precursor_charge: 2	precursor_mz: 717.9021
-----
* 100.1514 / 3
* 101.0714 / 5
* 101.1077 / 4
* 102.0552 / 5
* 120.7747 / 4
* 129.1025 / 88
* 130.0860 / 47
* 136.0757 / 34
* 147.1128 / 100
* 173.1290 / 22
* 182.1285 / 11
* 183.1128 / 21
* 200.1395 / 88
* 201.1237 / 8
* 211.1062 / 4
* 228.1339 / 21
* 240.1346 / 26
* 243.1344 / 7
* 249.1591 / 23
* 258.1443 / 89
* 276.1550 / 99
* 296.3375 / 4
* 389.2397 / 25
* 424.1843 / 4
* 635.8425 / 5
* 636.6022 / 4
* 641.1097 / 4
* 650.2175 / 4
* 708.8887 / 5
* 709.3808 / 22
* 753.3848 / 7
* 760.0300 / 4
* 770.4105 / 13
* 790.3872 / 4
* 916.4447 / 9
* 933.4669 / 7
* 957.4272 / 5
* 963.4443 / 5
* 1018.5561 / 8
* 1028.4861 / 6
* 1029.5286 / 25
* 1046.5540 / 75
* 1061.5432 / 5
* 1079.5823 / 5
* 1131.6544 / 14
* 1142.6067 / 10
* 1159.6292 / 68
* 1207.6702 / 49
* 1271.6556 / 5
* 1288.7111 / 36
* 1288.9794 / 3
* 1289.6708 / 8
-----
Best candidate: QVSALRDYLIEK
Estimated confidence: 99%
Modified residues: none
Theoretical neutral mass: 1433.7878 Da
Error: +1.3 ppm
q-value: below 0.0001
Measured neutral mass: 1433.790 Da
Stretches of unproven order: Q1-V2, S3-D7
What each peak is:
-----
* 100.1514 / 3 ?
* 101.0714 / 5 a(1)
* 101.1077 / 4 imm(K)
* 102.0552 / 5 imm(E)
* 120.7747 / 4 ?
* 129.1025 / 88 y(1)-H2O
* 130.0860 / 47 y(1)-NH3
* 136.0757 / 34 imm(Y)
* 147.1128 / 100 y(1)
* 173.1290 / 22 ?
* 182.1285 / 11 ?
* 183.1128 / 21 ?
* 200.1395 / 88 a(2)
* 201.1237 / 8 ?
* 211.1062 / 4 b(2)-NH3
* 228.1339 / 21 b(2)
* 240.1346 / 26 ?
* 243.1344 / 7 int. IE
* 249.1591 / 23 ?
* 258.1443 / 89 y(2)-H2O
* 276.1550 / 99 y(2)
* 296.3375 / 4 ?
* 389.2397 / 25 y(3)
* 424.1843 / 4 ?
* 635.8425 / 5 b(11)-H2O(2+)
* 636.6022 / 4 ?
* 641.1097 / 4 ?
* 650.2175 / 4 ?
* 708.8887 / 5 parent-H2O(2+)
* 709.3808 / 22 parent-NH3(2+)
* 753.3848 / 7 b(7)-NH3
* 760.0300 / 4 ?
* 770.4105 / 13 b(7)
* 790.3872 / 4 ?
* 916.4447 / 9 b(8)-NH3
* 933.4669 / 7 b(8)
* 957.4272 / 5 ?
* 963.4443 / 5 ?
* 1018.5561 / 8 ?
* 1028.4861 / 6 ?
* 1029.5286 / 25 b(9)-NH3
* 1046.5540 / 75 b(9)
* 1061.5432 / 5 ?
* 1079.5823 / 5 ?
* 1131.6544 / 14 a(10)
* 1142.6067 / 10 b(10)-NH3
* 1159.6292 / 68 b(10)
* 1207.6702 / 49 y(10)
* 1271.6556 / 5 b(11)-NH3
* 1288.7111 / 36 b(11)
* 1288.9794 / 3 ?
* 1289.6708 / 8 ?
-----

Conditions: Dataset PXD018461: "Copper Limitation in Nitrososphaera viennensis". Sample species: Nitrososphaera viennensis EN76. Conditions of this sample: strain: EN76; material: cells; treatment: copper limitation (TETA chelator); time: 13 days; extract: TRIzol protein extract. Enzymatic digestion was performed using trypsin. Data were collected on Q Exactive Plus. The software merged each recognised isotope cluster into one peak at charge 1.